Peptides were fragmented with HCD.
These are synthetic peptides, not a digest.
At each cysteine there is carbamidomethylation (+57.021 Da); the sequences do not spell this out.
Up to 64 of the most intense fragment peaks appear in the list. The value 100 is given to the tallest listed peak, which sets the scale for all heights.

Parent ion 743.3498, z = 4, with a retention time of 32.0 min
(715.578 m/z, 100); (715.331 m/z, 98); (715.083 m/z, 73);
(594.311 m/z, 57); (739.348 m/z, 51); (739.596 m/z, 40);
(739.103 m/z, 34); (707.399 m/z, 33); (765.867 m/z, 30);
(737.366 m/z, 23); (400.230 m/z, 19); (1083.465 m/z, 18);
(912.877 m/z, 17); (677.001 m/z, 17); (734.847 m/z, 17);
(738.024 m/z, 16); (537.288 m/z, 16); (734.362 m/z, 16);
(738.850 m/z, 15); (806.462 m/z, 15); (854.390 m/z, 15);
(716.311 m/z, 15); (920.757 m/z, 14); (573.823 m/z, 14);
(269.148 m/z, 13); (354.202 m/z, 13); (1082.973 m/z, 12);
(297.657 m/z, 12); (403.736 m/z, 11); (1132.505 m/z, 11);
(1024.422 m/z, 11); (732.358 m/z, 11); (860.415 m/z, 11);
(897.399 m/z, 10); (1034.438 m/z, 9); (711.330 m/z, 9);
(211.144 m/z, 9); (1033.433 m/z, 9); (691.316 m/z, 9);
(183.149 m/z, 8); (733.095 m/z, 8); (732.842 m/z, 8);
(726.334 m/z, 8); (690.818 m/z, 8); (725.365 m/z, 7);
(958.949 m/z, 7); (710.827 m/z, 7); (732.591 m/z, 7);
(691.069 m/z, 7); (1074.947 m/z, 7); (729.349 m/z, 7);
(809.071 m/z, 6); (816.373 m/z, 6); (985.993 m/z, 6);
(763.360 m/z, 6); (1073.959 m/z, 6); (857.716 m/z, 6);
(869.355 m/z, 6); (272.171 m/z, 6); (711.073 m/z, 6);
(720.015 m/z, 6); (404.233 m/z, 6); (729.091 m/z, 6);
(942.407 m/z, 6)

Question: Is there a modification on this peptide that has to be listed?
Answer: Negative.

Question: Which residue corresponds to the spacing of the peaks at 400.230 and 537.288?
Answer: Here the gap is 137.058, a match for histidine (H) with its residue mass of 137.059.

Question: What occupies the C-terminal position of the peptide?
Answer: R (arginine).

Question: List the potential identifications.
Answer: LPAQNCEETRFCCASPGSVVLGHGAPR (confidence 0.99)

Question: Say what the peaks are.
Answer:
| m/z | ion |
|---|---|
| 715.578 | y26++++ M+2 |
| 715.331 | y26++++ M+1 |
| 715.083 | y26++++ |
| 594.311 | y6 |
| 739.348 | p-NH3++++ M+1 |
| 739.596 | p-NH3++++ M+2 |
| 739.103 | p-NH3++++ |
| 707.399 | y7 |
| 400.230 | y4 |
| 912.877 | b15++ |
| 677.001 | y19+++ |
| 537.288 | y5 |
| 738.850 | p-H2O++++ |
| 806.462 | y8 |
| 854.390 | y23+++ |
| 920.757 | y25+++ |
| 573.823 | y12++ |
| 269.148 | y5++ |
| 354.202 | y7++ |
| 1082.973 | b19++ |
| 297.657 | y6++ |
| 403.736 | y8++ |
| 1132.505 | b20++ |
| 1024.422 | b18-H2O++ |
| 211.144 | b2 |
| 1033.433 | b18++ |
| 691.316 | y25++++ M+2 |
| 183.149 | a2 |
| 690.818 | y25++++ |
| 691.069 | y25++++ M+1 |
| 816.373 | y22+++ |
| 1073.959 | b19-H2O++ |
| 857.716 | b23+++ |
| 869.355 | b14++ |
| 272.171 | y2 |
| 720.015 | y20+++ |
| 942.407 | b8 |